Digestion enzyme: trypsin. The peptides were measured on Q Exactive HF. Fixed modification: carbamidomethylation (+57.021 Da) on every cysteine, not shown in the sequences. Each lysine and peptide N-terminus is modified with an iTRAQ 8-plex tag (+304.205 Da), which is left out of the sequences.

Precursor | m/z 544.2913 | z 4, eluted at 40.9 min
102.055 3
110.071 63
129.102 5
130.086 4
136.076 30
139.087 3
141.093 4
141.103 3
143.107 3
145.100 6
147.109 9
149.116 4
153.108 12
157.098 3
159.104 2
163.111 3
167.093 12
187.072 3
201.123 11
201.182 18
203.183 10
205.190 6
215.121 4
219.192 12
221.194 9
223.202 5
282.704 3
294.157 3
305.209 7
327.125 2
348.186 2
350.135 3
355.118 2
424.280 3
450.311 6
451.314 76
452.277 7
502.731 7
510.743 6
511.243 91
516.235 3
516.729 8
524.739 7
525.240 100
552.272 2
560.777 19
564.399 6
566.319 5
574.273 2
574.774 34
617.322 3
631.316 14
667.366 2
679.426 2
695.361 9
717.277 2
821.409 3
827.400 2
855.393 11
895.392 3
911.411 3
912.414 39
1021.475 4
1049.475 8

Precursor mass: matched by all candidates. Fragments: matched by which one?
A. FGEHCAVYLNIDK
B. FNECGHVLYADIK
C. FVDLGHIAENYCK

FNECGHVLYADIK, option B. The b and y ions that match come to 3 for A, 13 for B and 2 for C.

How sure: 0.99
Assigned peaks: 525.24 b6++ | 451.31 y1 | 110.07 immonium H | 912.41 b5 | 574.77 b7++ | 136.08 immonium Y | 631.32 b8++ | 855.39 b4 | 695.36 b3 | 1049.48 b6 | 516.73 b6-NH3++ | 452.28 b1 | 305.21 whole tag | 564.40 y2 | 566.32 b2 | 1021.48 a6 | 350.14 int YAD | 102.06 immonium E | 895.39 b5-NH3 | 282.70 y2++ | 294.16 int GHV | 516.24 b6-H2O++ | 187.07 int AD | 424.28 a1 | 679.43 y3 | 827.40 a4 | 355.12 int CGH | 667.37 a3